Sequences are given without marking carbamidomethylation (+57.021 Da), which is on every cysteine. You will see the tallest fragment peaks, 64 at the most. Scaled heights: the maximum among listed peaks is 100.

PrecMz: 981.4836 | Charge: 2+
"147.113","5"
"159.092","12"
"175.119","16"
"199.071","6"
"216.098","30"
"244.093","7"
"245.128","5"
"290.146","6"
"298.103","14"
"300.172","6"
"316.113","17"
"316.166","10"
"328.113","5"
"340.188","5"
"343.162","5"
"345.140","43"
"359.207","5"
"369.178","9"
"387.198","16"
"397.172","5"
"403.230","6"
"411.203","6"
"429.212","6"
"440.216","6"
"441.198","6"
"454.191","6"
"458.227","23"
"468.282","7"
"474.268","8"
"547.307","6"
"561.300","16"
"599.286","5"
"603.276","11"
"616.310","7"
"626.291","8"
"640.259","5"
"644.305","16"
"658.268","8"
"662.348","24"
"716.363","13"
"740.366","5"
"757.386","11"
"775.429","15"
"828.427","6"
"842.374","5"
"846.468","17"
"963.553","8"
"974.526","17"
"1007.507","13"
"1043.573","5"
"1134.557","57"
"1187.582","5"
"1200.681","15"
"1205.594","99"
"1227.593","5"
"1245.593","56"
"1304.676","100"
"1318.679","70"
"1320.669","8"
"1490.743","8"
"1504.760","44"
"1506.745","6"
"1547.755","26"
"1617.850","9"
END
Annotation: 175.119: y1+; 290.146: y2+; 403.230: y3+; 474.268: y4+; 561.300: y5+; 662.348: y6+; 775.429: y7+; 846.468: y8+; 974.526: y9+; 1134.557: y10+; 1205.594: y11+; 1318.679: y12+; 1504.760: y13+; 1617.850: y14+; 216.098: b2+; 345.140: b3+; 458.227: b4+; 644.305: b5+; 757.386: b6+; 828.427: b7+; 1187.582: y11-H2O+; 199.071: b2-NH3+; 328.113: b3-NH3+; 440.216: b4-H2O+; 441.198: b4-NH3+; 626.291: b5-H2O+; 740.366: b6-NH3+; 616.310: a5+; 300.172: int LW; 411.203: int ELW-H2O; 429.212: int ELW; 159.092: immonium W
Suggested sequence: SQELWLACQALTSAIDR 90%
Formula: C84H136N24O28S
Theoretical neutral mass: 1960.9677 Da
Backbone bonds with an ion: 15 of 16
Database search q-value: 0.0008
Source protein: MICOS complex subunit MIC60 (NEMVEDRAFT_v1g50774, A7SYX7)
Taxon: Nematostella vectensis
Observed mass: 1960.953 Da

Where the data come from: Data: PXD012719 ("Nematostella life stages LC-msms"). The sample derives from Nematostella vectensis. The protein sample was treated with trypsin for digestion. The measurements were made on Q Exactive. The peak lists were processed by MaxQuant, which moves fragments of known charge to their 1+ m/z.